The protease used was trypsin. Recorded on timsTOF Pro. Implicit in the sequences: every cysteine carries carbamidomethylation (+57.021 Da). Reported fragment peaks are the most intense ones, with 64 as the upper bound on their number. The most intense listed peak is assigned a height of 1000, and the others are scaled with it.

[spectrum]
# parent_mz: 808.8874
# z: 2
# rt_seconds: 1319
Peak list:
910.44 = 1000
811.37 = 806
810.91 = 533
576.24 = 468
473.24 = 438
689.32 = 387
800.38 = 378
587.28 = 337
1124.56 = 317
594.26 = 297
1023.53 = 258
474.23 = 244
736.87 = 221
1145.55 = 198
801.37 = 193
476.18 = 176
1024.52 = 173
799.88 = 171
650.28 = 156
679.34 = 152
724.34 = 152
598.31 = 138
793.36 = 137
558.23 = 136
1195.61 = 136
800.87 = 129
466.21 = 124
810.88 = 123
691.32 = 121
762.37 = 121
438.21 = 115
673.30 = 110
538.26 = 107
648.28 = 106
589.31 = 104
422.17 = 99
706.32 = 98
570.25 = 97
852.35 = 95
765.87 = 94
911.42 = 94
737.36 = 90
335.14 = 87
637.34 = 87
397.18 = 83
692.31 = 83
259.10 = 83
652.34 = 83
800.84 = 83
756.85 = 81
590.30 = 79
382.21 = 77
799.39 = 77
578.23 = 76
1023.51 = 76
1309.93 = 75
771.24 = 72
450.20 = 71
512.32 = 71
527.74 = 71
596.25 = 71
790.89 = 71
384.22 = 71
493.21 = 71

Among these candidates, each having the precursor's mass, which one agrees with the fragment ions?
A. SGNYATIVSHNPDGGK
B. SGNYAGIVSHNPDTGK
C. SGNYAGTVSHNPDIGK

Option: A; peptide: SGNYATIVSHNPDGGK. Matched b and y ions by option: 14 for A, 8 for B and 7 for C.

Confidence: 0.99
What each peak is: 259.10 = b3, 397.18 = y8-H2O^2, 422.17 = b4, 438.21 = internal-VSHN, 450.20 = internal-NYAT, 473.24 = y5, 476.18 = b5-NH3, 493.21 = b5, 570.25 = y6-NH3, 576.24 = b6-H2O, 587.28 = y6, 589.31 = y12-H2O^2, 594.26 = b6, 598.31 = y12^2, 689.32 = b7-H2O, 706.32 = y7-H2O, 724.34 = y7, 736.87 = y14^2, 756.85 = y15-NH3^2, 793.36 = y8-H2O, 799.88 = precursor-H2O^2, 800.38 = precursor-NH3^2, 811.37 = y8, 910.44 = y9, 1023.53 = y10, 1124.56 = y11, 1195.61 = y12